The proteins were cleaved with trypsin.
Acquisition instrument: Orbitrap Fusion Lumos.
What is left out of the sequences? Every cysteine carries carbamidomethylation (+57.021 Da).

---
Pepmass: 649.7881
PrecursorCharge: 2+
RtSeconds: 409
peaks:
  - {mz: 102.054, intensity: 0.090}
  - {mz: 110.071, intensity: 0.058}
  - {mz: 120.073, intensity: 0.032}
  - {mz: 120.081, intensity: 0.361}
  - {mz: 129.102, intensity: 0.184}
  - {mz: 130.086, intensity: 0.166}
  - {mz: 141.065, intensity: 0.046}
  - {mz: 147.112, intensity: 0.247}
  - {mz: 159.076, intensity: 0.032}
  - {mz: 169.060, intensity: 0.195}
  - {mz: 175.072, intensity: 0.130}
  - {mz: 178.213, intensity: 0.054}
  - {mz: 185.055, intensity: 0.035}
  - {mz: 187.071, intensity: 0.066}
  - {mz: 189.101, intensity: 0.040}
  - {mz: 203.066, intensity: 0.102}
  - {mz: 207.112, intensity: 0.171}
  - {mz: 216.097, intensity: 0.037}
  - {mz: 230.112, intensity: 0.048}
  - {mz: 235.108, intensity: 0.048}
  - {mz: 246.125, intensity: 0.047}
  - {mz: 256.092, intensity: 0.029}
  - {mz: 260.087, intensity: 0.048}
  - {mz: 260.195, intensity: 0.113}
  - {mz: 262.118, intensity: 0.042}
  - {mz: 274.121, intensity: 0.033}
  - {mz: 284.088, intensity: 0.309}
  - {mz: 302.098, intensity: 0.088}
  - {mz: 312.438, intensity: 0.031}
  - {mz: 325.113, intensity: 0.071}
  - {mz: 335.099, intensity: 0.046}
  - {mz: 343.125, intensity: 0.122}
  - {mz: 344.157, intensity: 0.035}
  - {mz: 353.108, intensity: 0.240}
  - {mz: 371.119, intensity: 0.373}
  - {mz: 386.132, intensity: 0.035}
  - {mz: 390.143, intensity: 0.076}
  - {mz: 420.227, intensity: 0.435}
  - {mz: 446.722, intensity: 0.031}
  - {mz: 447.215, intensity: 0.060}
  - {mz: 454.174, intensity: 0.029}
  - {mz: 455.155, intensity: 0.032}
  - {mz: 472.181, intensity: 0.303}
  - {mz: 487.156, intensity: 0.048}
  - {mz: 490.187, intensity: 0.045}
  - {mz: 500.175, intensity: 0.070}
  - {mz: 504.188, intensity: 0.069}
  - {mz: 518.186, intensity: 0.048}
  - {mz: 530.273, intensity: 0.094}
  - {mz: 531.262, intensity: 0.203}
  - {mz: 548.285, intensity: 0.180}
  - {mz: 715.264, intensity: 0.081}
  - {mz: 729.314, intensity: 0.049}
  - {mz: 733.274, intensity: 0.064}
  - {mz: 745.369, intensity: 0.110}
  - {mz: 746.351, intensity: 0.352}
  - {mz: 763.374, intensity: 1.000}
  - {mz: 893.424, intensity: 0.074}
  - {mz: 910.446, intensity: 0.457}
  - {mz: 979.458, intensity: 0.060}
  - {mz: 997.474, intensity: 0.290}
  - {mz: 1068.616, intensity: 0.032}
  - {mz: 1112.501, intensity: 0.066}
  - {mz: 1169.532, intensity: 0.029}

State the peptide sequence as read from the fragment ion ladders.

Precursor m/z 649.7881 at 2+ works out to 1297.562 Da neutral mass.

In the y series, reading runs from the C-terminus and begins at water plus a proton (19.018):
y1 147.112: +128.094 = K
y2 260.195: +113.083 = L/I
y3 420.227: +160.032 = C(+57.02)
y4 548.285: +128.058 = Q
y6 763.374: +215.089 = a gap that may be N + T, or Q + S (this step gives no order)
y7 910.446: +147.072 = F
y8 997.474: +87.028 = S
y9 1112.501: +115.027 = D
y10 1169.532: +57.031 = G
Beyond the last y ion, up to the whole peptide (MH+): 129.04 = E

b fragments, read from the N-terminus, starting with one proton (1.007):
b(n) 187.071: +186.064 = a gap that may be W, or A + D, or E + G (this step gives no order)
b(n) 302.098: +115.027 = D

From these steps alone: EGDSF{215.089}QCLK. Mass does not tell L from I, so L stands for either.

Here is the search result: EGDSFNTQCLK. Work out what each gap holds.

215.089 Da is NT, whose residues add up to 215.091.
The whole peptide comes to 1297.561 Da, against 1297.562 measured.

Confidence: very high
Identified fragments:
ion	m/z
y6	763.374
y7	910.446
y3	420.227
b4-H2O	371.119
immonium F	120.081
y6-NH3	746.351
b3-H2O	284.088
y8	997.474
y1	147.112
y4-NH3	531.262
b2-H2O	169.060
y1-H2O	129.102
y4	548.285
int SF-CO	207.112
y1-NH3	130.086
int DS-CO	175.072
y2	260.195
y6-H2O	745.369
int DS	203.066
y4-H2O	530.273
a1	102.054
b3	302.098
int TQC	390.143
y7-NH3	893.424
int NTQC	504.188
b2	187.071
y9	1112.501
b7-H2O	733.274
y8-H2O	979.458
y7-NH3^2+	447.215
b5-H2O	518.186
int SF	235.108
int GDS	260.087
int TQ	230.112
int CL-CO	246.125
int FN	262.118
int NT	216.097
int DS-H2O	185.055
int NTQ	344.157
int CL	274.121
a2	159.076
y7-H2O^2+	446.722
y10	1169.532